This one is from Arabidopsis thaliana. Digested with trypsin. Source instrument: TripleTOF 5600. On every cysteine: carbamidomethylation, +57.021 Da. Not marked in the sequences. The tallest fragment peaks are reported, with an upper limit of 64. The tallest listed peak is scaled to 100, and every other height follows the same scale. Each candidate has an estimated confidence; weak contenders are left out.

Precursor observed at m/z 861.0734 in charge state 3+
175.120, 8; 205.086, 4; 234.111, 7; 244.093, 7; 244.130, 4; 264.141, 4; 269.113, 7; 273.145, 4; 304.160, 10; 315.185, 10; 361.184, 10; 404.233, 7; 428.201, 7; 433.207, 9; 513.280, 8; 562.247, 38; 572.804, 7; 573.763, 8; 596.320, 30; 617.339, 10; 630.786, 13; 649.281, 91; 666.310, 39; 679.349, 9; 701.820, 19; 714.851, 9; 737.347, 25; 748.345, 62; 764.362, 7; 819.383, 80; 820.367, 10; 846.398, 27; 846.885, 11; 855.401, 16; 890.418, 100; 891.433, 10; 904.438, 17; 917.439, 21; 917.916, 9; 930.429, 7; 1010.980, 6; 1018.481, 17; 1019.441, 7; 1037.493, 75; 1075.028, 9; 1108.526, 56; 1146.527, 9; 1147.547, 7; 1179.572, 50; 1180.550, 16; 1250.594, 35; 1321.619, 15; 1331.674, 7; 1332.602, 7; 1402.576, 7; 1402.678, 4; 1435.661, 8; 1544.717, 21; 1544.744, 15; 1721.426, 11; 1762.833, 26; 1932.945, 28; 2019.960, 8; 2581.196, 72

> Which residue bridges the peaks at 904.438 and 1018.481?
Measured gap 114.043 versus residue mass 114.043: a match to asparagine (N).

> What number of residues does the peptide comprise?
24 residues long.

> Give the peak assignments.
  175.120 y1+
  304.160 y2+
  361.184 internal-AAAF
  433.207 y3+
  513.280 b5+
  562.247 y4+
  573.763 b10++
  596.320 b6-H3PO4+
  630.786 b11++
  649.281 y5+
  666.310 b12++
  701.820 b13++
  737.347 b14++
  748.345 y6+
  764.362 b15-NH3++
  819.383 y7+
  846.398 b16++
  855.401 prec-NH3+++
  890.418 y8+
  904.438 b8+
  917.439 b18++
  1018.481 b9+
  1037.493 y9+
  1075.028 b21++
  1108.526 y10+
  1146.527 b10+
  1179.572 y11+
  1250.594 y12+
  1321.619 y13+
  1435.661 y14+
  1544.717 b15+
  1762.833 b17+
  1932.945 b19+
  2019.960 b20+
  2581.196 prec+

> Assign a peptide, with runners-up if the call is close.
RSAPTT[+79.9663]PINQNAAAAFAAVSEEER
Est. probability: 0.95

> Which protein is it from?
Phosphoenolpyruvate carboxykinase (ATP) 1 (PCK1, Q9T074), residues 61 to 84 (not unique: other genes encoding it, 2).

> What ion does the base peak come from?
m/z 890.418: y8+, the last 8 residues (AAVSEEER), charge 1+.

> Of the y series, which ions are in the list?
y1, y2, y3, y4, y5, y6, y7, y8, y9, y10, y11, y12, y13 and y14.